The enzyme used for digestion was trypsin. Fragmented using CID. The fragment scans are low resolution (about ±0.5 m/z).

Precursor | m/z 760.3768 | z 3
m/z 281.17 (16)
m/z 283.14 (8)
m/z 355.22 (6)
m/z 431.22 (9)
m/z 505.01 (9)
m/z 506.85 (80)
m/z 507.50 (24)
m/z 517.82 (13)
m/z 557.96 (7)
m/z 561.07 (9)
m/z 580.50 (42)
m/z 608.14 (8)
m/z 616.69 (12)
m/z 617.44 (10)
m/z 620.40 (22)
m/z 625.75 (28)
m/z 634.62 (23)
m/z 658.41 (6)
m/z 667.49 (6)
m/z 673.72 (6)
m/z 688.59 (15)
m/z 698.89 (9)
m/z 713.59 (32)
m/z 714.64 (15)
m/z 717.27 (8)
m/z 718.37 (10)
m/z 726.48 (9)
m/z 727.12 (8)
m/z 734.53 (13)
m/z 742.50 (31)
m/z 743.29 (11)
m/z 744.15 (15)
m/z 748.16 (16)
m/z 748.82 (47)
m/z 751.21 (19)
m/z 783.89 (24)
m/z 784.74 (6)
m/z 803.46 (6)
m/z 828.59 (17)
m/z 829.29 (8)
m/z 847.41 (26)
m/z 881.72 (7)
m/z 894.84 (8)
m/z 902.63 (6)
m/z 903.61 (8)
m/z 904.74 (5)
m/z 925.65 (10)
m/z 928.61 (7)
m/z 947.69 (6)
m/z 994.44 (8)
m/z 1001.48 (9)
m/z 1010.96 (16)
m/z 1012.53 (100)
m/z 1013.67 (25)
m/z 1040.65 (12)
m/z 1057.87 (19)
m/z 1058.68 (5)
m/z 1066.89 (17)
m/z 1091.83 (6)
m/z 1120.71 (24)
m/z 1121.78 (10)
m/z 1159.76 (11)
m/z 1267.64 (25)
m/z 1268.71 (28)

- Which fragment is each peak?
  y9²⁺ = 506.85 | b10²⁺ = 561.07 | y10²⁺ = 580.50 | y5 = 616.69 | b11²⁺ = 634.62 | y12²⁺ = 688.59 | y6 = 713.59 | y6 M+1 = 714.64 | b13²⁺ = 726.48 | b6 = 734.53 | b14²⁺ = 783.89 | y7 = 828.59 | b7 = 847.41 | y16²⁺ = 894.84 | b18²⁺ = 1010.96 | y9 = 1012.53 | y9 M+1 = 1013.67 | b10 = 1120.71 | b10 M+1 = 1121.78 | y10 = 1159.76 | b11 = 1267.64

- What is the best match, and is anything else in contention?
  AEYKNQLGTDFPSDPVEQLK (high)